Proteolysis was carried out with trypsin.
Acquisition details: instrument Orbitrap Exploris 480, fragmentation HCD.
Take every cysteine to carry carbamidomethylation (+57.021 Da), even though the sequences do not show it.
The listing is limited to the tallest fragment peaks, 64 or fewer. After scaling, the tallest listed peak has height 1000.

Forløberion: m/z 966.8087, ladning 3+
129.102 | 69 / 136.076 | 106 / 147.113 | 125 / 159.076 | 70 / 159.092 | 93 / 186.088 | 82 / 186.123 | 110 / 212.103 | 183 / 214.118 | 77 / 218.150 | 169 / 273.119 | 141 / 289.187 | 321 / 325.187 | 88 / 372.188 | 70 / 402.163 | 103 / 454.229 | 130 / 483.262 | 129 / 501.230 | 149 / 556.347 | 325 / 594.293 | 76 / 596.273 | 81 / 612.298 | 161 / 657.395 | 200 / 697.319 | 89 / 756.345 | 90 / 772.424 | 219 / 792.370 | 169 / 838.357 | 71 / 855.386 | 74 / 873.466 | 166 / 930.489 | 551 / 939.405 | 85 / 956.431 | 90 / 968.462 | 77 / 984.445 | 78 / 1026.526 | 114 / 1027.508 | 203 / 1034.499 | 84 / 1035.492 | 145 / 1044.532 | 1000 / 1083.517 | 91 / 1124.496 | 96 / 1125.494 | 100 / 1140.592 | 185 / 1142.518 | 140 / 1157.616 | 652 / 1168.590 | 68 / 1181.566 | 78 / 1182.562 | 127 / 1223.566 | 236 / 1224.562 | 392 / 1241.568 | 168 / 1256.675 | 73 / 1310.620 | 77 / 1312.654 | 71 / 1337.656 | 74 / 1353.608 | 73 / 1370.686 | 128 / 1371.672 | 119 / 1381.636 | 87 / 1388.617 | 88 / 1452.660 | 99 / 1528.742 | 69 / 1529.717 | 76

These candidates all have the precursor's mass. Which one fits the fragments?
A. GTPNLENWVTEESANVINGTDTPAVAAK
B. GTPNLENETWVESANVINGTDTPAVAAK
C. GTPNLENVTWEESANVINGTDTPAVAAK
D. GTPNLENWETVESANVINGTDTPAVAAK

It's B: GTPNLENETWVESANVINGTDTPAVAAK.

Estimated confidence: 99%
Interpreted peaks: [(147.11, "y_1 +K"), (218.15, "y_2 +A"), (289.19, "y_3 +A"), (556.35, "y_6 +PAV"), (657.40, "y_7 +T"), (772.42, "y_8 +D"), (873.47, "y_9 +T"), (930.49, "y_10 +G"), (1044.53, "y_11 +N"), (1157.62, "y_12 +I"), (1256.68, "y_13 +V"), (1370.69, "y_26++"), (159.08, "b_2 +GT"), (483.26, "b_5 +PNL"), (612.30, "b_6 +E"), (855.39, "b_8 +NE"), (956.43, "b_9 +T"), (1142.52, "b_10 +W"), (1241.57, "b_11 +V"), (129.10, "y_1-H2O"), (1026.53, "y_11-H2O"), (1027.51, "y_11-NH3"), (1140.59, "y_12-NH3"), (594.29, "b_6-H2O"), (838.36, "b_8-NH3"), (939.41, "b_9-NH3"), (1124.50, "b_10-H2O"), (1125.49, "b_10-NH3"), (1223.57, "b_11-H2O"), (1224.56, "b_11-NH3"), (1353.61, "b_12-NH3"), (186.09, "internal AN"), (186.12, "internal NV-CO"), (212.10, "internal PN"), (214.12, "internal NV"), (273.12, "internal SAN"), (325.19, "internal PNL"), (372.19, "internal SANV"), (402.16, "internal ESAN"), (454.23, "internal PNLE"), (697.32, "internal PNLENE"), (159.09, "Imm-W")]